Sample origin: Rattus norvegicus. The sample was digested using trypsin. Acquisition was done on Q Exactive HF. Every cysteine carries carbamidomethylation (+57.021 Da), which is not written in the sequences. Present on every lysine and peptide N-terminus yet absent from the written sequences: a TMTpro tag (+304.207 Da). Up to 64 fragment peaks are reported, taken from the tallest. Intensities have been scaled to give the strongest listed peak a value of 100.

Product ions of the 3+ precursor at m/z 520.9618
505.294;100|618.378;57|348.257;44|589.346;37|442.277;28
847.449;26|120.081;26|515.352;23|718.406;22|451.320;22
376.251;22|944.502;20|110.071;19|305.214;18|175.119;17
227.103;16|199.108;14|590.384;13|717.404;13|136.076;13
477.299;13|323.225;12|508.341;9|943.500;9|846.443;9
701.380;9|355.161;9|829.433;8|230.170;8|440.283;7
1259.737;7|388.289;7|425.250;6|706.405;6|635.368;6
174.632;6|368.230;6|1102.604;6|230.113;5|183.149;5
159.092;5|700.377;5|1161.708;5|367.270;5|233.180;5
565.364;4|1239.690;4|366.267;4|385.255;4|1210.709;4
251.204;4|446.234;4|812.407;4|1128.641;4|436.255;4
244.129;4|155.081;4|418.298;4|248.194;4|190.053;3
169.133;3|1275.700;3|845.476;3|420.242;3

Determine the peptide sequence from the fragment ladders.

The precursor is at m/z 520.9618, its charge is 3+, and its neutral mass is 1559.864 Da.

y series read C-terminus first; origin at water plus a proton (19.018):
y1 175.119: +156.101 = R
y3 385.255: +210.136 = a gap that may be L/I + P (this step gives no order)
y4 442.277: +57.022 = G
y5 589.346: +147.069 = F
y6 717.404: +128.058 = Q
y7 846.443: +129.039 = E
y8 943.500: +97.057 = P
Last y ion to whole peptide (MH+): 617.37 = a gap, left open

With a proton (1.007) as the starting point, the b ladder from the N-terminus reads:
b1 376.251: +375.244 = A with the terminal +304.21
b2 505.294: +129.043 = E
b3 618.378: +113.084 = L/I

These singly charged ions give only part of the sequence: AELPEQFG[210.136]R. Read L as L or I.

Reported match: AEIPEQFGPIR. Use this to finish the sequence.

210.136: PI, 210.137 by calculation
Its calculated mass is 1559.863 Da, and the precursor gives 1559.864.

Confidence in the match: 0.99
Fragment assignments: b2+ 505.294, b3+ 618.378, a1+ 348.257, y5+ 589.346, y4+ 442.277, immonium F 120.081, b1+ 376.251, cleaved tag 305.214, y1+ 175.119, int(PE) 227.103, int(PE-CO) 199.108, a3+ 590.384, y6+ 717.404, a2+ 477.299, y8+ 943.500, y7+ 846.443, int(PEQ) 355.161, y4-NH3+ 425.250, y3-NH3+ 368.230, y6-NH3+ 700.377, y3+ 385.255, int(GP) 155.081